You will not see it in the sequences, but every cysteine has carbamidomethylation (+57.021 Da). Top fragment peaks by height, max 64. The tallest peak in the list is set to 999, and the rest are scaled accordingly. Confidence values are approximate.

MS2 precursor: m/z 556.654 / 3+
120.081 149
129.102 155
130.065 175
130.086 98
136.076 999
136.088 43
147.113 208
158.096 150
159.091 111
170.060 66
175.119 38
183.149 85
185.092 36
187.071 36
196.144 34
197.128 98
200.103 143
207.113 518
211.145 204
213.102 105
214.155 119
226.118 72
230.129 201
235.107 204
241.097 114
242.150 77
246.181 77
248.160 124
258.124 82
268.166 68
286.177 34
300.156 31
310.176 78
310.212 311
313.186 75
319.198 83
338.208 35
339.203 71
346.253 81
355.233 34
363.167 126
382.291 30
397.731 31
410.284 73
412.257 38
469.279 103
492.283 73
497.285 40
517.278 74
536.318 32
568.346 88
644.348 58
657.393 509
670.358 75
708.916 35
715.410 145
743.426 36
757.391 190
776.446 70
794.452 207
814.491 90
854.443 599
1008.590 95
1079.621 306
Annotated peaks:
- y(1)-H2O, 129.102
- y(1)-NH3, 130.086
- imm Y, 136.076
- y(1), 147.113
- int. AQ, 200.103
- a(2), 207.113
- int. QL-CO, 214.155
- int. PQ, 226.118
- b(2), 235.107
- int. QL, 242.150
- y(2), 248.160
- int. LAT-H2O, 268.166
- int. LAT, 286.177
- int. AQL, 313.186
- y(3), 319.198
- int. PQI, 339.203
- int. QLL, 355.233
- b(3), 363.167
- y(7)²⁺, 397.731
- b(9)-H2O²⁺, 497.285
- y(6), 657.393
- y(13)-NH3²⁺, 708.916
- y(7)-H2O, 776.446
- y(7), 794.452
- y(9), 1008.590
- y(10), 1079.621
Candidate peptides:
  YAQLLATIHPQIATK, 99%
Modified residues: none
Intensity explained: 53%
Backbone bonds with an ion: 9 of 14
Taxon: Verticillium dahliae
Observed mass: 1666.940 Da
Residues whose order the peaks leave open: Y1-A2, T7-I8, P10-I12

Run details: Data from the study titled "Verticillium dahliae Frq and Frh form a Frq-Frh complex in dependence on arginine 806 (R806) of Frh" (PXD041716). organism=Verticillium dahliae JR2. The sample: strain: JR2; material: mycelium; medium: simulated xylem medium; time: 2 days; extract: GFP pull-down eluate. The sample was digested using trypsin. Instrument for these spectra: Q Exactive HF. The software merged each recognised isotope cluster into one peak at charge 1.